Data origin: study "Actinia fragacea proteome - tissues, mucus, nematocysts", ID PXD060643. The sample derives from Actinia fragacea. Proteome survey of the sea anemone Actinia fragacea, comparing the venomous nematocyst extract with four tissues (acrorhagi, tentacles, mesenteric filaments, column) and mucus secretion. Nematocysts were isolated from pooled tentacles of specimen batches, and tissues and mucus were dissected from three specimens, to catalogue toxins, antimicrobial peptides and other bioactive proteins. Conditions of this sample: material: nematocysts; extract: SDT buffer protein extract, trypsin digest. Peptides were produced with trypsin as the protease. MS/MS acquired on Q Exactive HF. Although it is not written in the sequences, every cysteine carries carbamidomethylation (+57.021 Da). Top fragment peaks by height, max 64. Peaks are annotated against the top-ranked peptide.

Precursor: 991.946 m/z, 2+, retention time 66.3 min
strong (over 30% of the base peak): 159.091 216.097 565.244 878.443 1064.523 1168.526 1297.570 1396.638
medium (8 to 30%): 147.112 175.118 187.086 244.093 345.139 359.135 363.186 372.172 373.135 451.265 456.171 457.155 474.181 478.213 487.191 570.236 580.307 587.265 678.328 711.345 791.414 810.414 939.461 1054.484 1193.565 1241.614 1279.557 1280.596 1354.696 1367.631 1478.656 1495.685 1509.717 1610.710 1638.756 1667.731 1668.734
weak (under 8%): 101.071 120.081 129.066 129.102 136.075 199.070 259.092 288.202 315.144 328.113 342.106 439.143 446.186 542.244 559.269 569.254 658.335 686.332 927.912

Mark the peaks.
m/z 175.118: y1
m/z 288.202: y2
m/z 451.265: y3
m/z 580.307: y4
m/z 711.345: y5
m/z 810.414: y6
m/z 939.461: y7
m/z 1054.484: y8
m/z 1168.526: y9
m/z 1297.570: y10
m/z 1396.638: y11
m/z 1509.717: y12
m/z 1638.756: y13
m/z 216.097: b2
m/z 345.139: b3
m/z 474.181: b4
m/z 587.265: b5
m/z 686.332: b6
m/z 1279.557: y10-H2O
m/z 199.070: b2-NH3
m/z 328.113: b3-NH3
m/z 456.171: b4-H2O
m/z 457.155: b4-NH3
m/z 569.254: b5-H2O
m/z 570.236: b5-NH3
m/z 446.186: a4
m/z 559.269: a5
m/z 658.335: a6
m/z 244.093: internal NE
m/z 259.092: internal EE
m/z 372.172: internal EEL
m/z 373.135: internal NEE
m/z 136.075: Imm-Y

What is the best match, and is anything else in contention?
{"TNEELVENDEVMEYLR": "probable, 90%"}

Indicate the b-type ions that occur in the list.
b2, b3, b4, b5 and b6.

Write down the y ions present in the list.
y1, y2, y3, y4, y5, y6, y7, y8, y9, y10, y11, y12 and y13.

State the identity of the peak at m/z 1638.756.
m/z 1638.756 is y13: the last 13 residues (ELVENDEVMEYLR), charge 1+.

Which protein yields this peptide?
Uncharacterized protein LOC116287358 isoform X1 (LOC116287358, A0A6P8H366, Actinia tenebrosa), residues 568 to 583.